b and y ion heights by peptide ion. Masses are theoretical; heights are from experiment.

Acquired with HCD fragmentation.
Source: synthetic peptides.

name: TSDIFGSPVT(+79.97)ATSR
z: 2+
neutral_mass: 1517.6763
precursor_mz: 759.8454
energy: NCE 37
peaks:
175.119(11) "y(1)";
189.087(11) "b(2)";
262.151(7) "y(2)";
304.114(100) "b(3)";
363.199(14) "y(3)";
417.198(10) "b(4)";
434.236(22) "y(4)";
811.371(12) "y(7)";
898.403(5) "y(8)";
955.424(12) "y(9)";
1102.493(7) "y(10)"

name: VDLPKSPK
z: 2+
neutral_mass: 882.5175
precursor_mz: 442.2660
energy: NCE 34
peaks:
147.113(8) "y(1)";
215.103(42) "b(2)";
244.166(26) "y(2)";
277.171(2) "b(5) 2+";
278.676(14) "y(5) 2+";
328.187(3) "b(3)";
331.198(36) "y(3)";
335.218(15) "y(6) 2+";
392.732(7) "y(7) 2+";
459.293(9) "y(4)";
556.345(100) "y(5)";
640.366(3) "b(6)";
669.429(26) "y(6)";
784.456(32) "y(7)"

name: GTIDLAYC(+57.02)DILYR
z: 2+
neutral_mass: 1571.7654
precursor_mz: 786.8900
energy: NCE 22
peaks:
159.076(3) "b(2)";
175.119(10) "y(1)";
272.160(2) "b(3)";
338.182(22) "y(2)";
387.187(25) "b(4)";
451.266(20) "y(3)";
500.271(29) "b(5)";
564.350(5) "y(4)";
571.309(30) "b(6)";
593.800(3) "y(9) 2+";
651.313(5) "y(10) 2+";
679.377(13) "y(5)";
707.855(12) "y(11) 2+";
734.372(12) "b(7)";
758.379(2) "y(12) 2+";
839.408(44) "y(6)";
894.403(4) "b(8)";
1002.471(100) "y(7)";
1009.430(4) "b(9)";
1073.508(81) "y(8)";
1122.514(6) "b(10)";
1186.593(17) "y(9)";
1235.598(6) "b(11)";
1301.620(19) "y(10)";
1398.661(2) "b(12)"

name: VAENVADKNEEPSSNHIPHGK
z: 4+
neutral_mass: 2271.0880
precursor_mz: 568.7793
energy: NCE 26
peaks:
171.113(35) "b(2)";
204.134(5) "y(2)";
297.159(2) "y(8) 3+";
300.155(5) "b(3)";
344.698(1) "y(6) 2+";
358.521(2) "y(10) 3+";
414.198(6) "b(4)";
438.246(16) "y(4)";
513.267(6) "b(5)";
525.262(2) "y(14) 3+";
535.759(2) "b(10) 2+";
537.278(44) "y(10) 2+";
551.330(2) "y(5)";
563.604(9) "y(15) 3+";
587.283(30) "y(16) 3+";
600.281(2) "b(11) 2+";
601.799(6) "y(11) 2+";
620.306(11) "y(17) 3+";
658.321(31) "y(18) 3+";
666.321(4) "y(12) 2+";
688.389(1) "y(6)";
690.328(4) "b(19) 3+";
699.331(1) "b(7)";
701.335(99) "y(19) 3+";
723.342(6) "y(13) 2+";
725.014(100) "y(20) 3+";
787.390(4) "y(14) 2+";
844.903(4) "y(15) 2+";
880.422(9) "y(16) 2+";
929.956(2) "y(17) 2+";
1073.549(4) "y(10)"

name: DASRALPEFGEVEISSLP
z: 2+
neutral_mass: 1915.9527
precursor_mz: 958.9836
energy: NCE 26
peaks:
116.071(13) "y(1)";
229.155(9) "y(2)";
494.248(1) "b(9) 2+";
501.242(3) "b(5)";
522.759(1) "b(10) 2+";
587.280(19) "b(11) 2+";
614.326(79) "b(6)";
636.815(37) "b(12) 2+";
701.336(100) "b(13) 2+";
757.878(65) "b(14) 2+";
801.394(20) "b(15) 2+";
840.421(10) "b(8)";
844.910(9) "b(16) 2+";
901.452(19) "b(17) 2+";
987.489(14) "b(9)";
1044.511(3) "b(10)";
1173.553(18) "b(11)";
1272.622(14) "b(12)";
1303.642(2) "y(12)";
1401.664(13) "b(13)";
1514.749(2) "b(14)"

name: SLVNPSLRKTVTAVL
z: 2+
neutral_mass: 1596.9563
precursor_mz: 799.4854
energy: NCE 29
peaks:
132.102(3) "y(1)";
201.123(100) "b(2)";
231.170(13) "y(2)";
300.192(48) "b(3)";
403.255(3) "y(4)";
414.235(23) "b(4)";
511.287(2) "b(5)";
548.827(8) "b(10) 2+";
592.872(18) "y(11) 2+";
598.362(7) "b(11) 2+";
648.885(5) "b(12) 2+";
649.893(23) "y(12) 2+";
684.404(24) "b(13) 2+";
699.427(22) "y(13) 2+";
733.938(31) "b(14) 2+";
755.969(3) "y(14) 2+";
867.505(5) "b(8)";
887.567(3) "y(8)";
995.600(8) "b(9)";
1087.683(6) "y(10)";
1096.647(6) "b(10)";
1184.736(47) "y(11)";
1195.716(13) "b(11)";
1296.763(3) "b(12)";
1298.779(26) "y(12)";
1367.801(5) "b(13)";
1397.848(6) "y(13)"

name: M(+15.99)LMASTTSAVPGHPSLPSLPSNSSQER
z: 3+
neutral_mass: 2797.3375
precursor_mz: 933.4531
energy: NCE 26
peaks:
175.119(2) "y(1)";
261.127(30) "b(2)";
392.167(38) "b(3)";
452.710(4) "y(8) 2+";
463.204(13) "b(4)";
550.236(4) "b(5)";
601.294(4) "y(11) 2+";
720.327(2) "y(6)";
749.878(3) "y(14) 2+";
818.408(2) "y(15) 2+";
895.445(100) "y(17) 2+";
904.412(18) "y(8)";
944.979(21) "y(18) 2+";
980.498(16) "y(19) 2+";
1009.469(4) "b(10)";
1024.014(25) "y(20) 2+";
1074.538(30) "y(21) 2+";
1125.062(37) "y(22) 2+";
1168.578(52) "y(23) 2+";
1201.581(29) "y(11)";
1204.096(69) "y(24) 2+";
1269.616(36) "y(25) 2+";
1498.750(27) "y(14)";
1789.883(10) "y(17)"

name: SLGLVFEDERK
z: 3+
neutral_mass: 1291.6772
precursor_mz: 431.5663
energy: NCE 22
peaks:
201.123(10) "b(2)";
258.145(2) "b(3)";
412.201(5) "y(6) 2+";
432.257(3) "y(3)";
461.735(10) "y(7) 2+";
518.277(3) "y(8) 2+";
546.788(100) "y(9) 2+";
547.283(55) "y(4)";
603.330(4) "y(10) 2+";
676.326(3) "y(5)";
823.394(5) "y(6)";
922.463(1) "y(7)"

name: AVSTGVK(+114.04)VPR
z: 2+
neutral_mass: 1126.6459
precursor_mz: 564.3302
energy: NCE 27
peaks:
171.113(29) "b(2)";
175.119(6) "y(1)";
258.145(8) "b(3)";
272.172(27) "y(2)";
371.240(12) "y(3)";
385.238(12) "y(6) 2+";
416.214(8) "b(5)";
435.761(19) "y(7) 2+";
479.277(52) "y(8) 2+";
515.282(6) "b(6)";
528.812(6) "y(9) 2+";
613.378(43) "y(4)";
712.446(18) "y(5)";
757.420(7) "b(7)";
769.468(55) "y(6)";
856.489(7) "b(8)";
870.516(21) "y(7)";
957.548(100) "y(8)"

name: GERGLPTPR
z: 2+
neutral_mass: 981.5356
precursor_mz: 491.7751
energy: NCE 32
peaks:
175.119(36) "y(1)";
187.071(13) "b(2)";
235.640(2) "y(4) 2+";
272.172(17) "y(2)";
305.669(8) "b(6) 2+";
343.172(19) "b(3)";
356.193(6) "b(7) 2+";
373.219(3) "y(3)";
398.743(52) "y(7) 2+";
400.194(4) "b(4)";
463.264(2) "y(8) 2+";
470.272(100) "y(4)";
513.278(25) "b(5)";
583.356(8) "y(5)";
610.331(4) "b(6)";
640.378(44) "y(6)";
711.378(41) "b(7)";
808.431(4) "b(8)"